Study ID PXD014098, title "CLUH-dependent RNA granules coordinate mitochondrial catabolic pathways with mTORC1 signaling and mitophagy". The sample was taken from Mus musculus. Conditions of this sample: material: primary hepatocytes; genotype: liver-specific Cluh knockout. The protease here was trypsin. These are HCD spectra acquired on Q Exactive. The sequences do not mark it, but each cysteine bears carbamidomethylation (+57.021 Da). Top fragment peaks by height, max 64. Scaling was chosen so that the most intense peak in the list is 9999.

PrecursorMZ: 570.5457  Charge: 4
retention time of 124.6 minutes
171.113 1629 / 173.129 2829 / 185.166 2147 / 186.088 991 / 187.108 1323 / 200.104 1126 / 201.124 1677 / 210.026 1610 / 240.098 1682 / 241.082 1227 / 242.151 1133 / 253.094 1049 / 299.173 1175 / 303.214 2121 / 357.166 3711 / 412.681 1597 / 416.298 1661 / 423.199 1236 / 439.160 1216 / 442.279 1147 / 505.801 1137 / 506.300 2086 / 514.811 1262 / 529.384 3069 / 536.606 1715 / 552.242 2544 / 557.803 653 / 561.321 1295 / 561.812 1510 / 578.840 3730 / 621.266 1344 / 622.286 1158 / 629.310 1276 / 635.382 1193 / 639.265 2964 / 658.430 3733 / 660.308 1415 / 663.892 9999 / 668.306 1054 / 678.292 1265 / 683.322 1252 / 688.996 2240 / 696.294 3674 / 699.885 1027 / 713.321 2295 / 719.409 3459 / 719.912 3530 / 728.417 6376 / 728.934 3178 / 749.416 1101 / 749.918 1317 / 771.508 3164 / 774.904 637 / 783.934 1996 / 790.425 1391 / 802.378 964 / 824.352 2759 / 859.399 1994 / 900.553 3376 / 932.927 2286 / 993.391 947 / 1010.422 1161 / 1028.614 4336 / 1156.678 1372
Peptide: LGHDESGQEGLQQELELLRK (confident)
Calculated monoisotopic mass: 2278.1553 Da | Precursor error: -0.7 ppm | Matched intensity: 63% | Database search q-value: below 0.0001 | Source protein: Golgb1 protein (Golgb1, B2RWW2) | Location: 961-980 | Stretches of unproven order: L1-G2, H3-D4, S6-G7, R19-K20
Labelled peaks: 171.11: b2 | 186.09: int. GQ | 242.15: int. LQ | 253.09: int. HD | 299.17: int. GLQ | 303.21: y2 | 412.68: b8^2 | 416.30: y3 | 423.20: b4 | 439.16: int. GHDE | 505.80: y8-H2O^2 | 506.30: y8-NH3^2 | 514.81: y8^2 | 529.38: y4 | 552.24: b5 | 578.84: y9^2 | 621.27: b6-H2O | 635.38: y10^2 | 658.43: y5 | 663.89: y11^2 | 668.31: a7 | 678.29: b7-H2O | 696.29: b7 | 719.41: y12-H2O^2 | 719.91: y12-H2O^2 M+1 | 728.42: y12^2 | 771.51: y6 | 783.93: y13-NH3^2 | 802.38: b15-H2O^2 | 824.35: b8 | 900.55: y7 | 993.39: b10-NH3 | 1010.42: b10 | 1028.61: y8 | 1156.68: y9